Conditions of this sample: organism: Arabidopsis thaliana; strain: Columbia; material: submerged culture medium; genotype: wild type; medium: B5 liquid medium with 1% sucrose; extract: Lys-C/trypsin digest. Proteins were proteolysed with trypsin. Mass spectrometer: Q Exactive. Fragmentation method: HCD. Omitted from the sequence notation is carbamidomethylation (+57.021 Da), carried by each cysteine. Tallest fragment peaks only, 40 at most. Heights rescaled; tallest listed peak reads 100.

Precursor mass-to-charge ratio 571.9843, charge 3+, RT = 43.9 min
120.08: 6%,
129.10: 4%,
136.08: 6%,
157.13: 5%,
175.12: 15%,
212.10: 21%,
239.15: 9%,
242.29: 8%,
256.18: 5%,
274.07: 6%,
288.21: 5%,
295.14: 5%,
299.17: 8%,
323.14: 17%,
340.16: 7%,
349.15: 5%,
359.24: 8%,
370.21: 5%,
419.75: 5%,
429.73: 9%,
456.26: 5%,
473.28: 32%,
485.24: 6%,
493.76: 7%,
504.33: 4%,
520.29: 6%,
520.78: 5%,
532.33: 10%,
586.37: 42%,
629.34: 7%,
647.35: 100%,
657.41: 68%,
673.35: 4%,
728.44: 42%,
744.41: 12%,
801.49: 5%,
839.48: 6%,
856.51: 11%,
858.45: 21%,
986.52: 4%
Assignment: VRLYDPNQAALNALR, 0.99
Molecular formula: C75H124N24O22; Calculated monoisotopic mass: 1712.9322 Da; Error: -0.7 ppm; Measured neutral mass: 1712.931 Da
Annotation: 136.08 Y immonium, 175.12 y1, 212.10 int PN, 239.15 b2-NH3, 256.18 b2, 288.21 y2, 299.17 int ALN, 340.16 int PNQ, 359.24 y3, 370.21 int AALN, 429.73 b7++, 456.26 y4-NH3, 473.28 y4, 485.24 b8-NH3++, 493.76 b8++, 532.33 b4, 586.37 y5, 629.34 b5-H2O, 647.35 b5, 657.41 y6, 673.35 y12++, 728.44 y7, 744.41 b6, 839.48 y8-NH3, 856.51 y8, 858.45 b7